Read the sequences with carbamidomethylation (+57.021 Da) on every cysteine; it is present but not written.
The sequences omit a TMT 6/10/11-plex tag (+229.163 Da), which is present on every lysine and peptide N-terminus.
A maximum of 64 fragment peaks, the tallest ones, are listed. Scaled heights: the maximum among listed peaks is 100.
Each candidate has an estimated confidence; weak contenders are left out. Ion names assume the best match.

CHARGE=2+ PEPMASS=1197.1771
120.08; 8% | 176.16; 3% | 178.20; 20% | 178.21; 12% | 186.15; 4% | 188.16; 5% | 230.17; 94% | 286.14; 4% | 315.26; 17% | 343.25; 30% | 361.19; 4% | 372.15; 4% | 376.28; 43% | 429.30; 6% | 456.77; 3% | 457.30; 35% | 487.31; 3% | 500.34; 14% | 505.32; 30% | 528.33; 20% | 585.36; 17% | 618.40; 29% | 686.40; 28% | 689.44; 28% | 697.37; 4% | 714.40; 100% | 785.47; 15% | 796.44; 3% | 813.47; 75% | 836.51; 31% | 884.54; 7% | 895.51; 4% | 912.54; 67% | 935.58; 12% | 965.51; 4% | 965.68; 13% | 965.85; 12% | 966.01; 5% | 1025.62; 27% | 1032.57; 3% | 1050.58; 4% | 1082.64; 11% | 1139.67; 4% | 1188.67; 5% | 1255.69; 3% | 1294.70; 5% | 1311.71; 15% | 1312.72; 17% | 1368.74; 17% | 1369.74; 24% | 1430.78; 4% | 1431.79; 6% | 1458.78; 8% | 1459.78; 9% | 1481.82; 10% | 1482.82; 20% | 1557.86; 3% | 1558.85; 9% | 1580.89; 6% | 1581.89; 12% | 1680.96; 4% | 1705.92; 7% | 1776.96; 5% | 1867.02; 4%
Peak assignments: 714.40: b5, 230.17: whole tag, 813.47: b6, 912.54: b7, 376.28: y1, 457.30: b2, 836.51: y5, 505.32: y2, 343.25: b1, 618.40: y3, 686.40: a5, 689.44: y4, 1025.62: b8, 1369.74: y11+i, 528.33: b3, 1368.74: y11, 315.26: a1, 585.36: b4, 1312.72: b12+i, 785.47: a6, 1311.71: b12, 500.34: a3, 1581.89: y13+i, 935.58: y6, 1082.64: b9, 1481.82: y12, 1459.78: b13+i, 120.08: imm. F, 1458.78: b13, 884.54: a7, 1580.89: y13, 1431.79: a13+i, 429.30: a2, 1188.67: prec-NH3^2, 1430.78: a13, 372.15: NAGE internal, 895.51: b7-NH3, 361.19: GGFV internal, 286.14: GEV internal, 697.37: b5-NH3, 1139.67: y8, 796.44: b6-NH3, 1557.86: b14, 487.31: y2-H2O
Match: LNAGEVVIGDGGFVFALEK [99%]
PTMs: only the fixed ones; Chemical formula: C105[13C]8H179N23[15N]2O31; Precursor mass error: -0.5 ppm; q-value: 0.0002; Neutral mass: 2392.340 Da

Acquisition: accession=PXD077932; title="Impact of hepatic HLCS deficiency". This one is from Mus musculus. Conditions of this sample: run type: fraction series; material: liver; genotype: Hlcs floxed; time: 24 h fasted; tmt mix: eGFP-injected control and iCre-injected Hlcs liver knockout; fraction: 10. Protease used: trypsin. Instrument used: Orbitrap Fusion Lumos. Fragmentation used: HCD.